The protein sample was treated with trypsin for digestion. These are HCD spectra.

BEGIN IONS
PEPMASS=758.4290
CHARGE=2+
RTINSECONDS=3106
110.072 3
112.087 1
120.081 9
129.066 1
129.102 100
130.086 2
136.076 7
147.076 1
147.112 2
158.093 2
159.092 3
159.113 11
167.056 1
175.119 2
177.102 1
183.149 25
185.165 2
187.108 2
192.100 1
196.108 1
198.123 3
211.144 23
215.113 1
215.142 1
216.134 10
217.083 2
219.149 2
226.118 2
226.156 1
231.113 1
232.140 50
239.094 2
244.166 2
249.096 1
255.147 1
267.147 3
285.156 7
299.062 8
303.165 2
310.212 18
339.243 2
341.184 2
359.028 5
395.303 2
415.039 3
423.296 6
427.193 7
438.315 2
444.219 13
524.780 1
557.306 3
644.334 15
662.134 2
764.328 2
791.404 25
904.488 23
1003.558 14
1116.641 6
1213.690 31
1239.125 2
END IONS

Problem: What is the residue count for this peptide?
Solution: Residue count: 14.

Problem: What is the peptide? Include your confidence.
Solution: SSKPIVLFSIPDGR
Confidence in the match: 95%

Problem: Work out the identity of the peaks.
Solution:
  232.140 y2
  1213.690 y11
  183.149 internal PI-CO
  791.404 y7
  904.488 y8
  211.144 internal PI
  310.212 internal PIV
  644.334 y6
  1003.558 y9
  444.219 y4
  216.134 internal SK
  120.081 imm F
  427.193 y4-NH3
  285.156 b3-H2O
  1116.641 y10
  423.296 internal PIVL
  557.306 y5
  198.123 internal SK-H2O
  175.119 y1
  158.093 y1-NH3
  303.165 b3
  147.076 a2
  226.156 internal KP
  215.113 y2-NH3
  112.087 imm R-NH3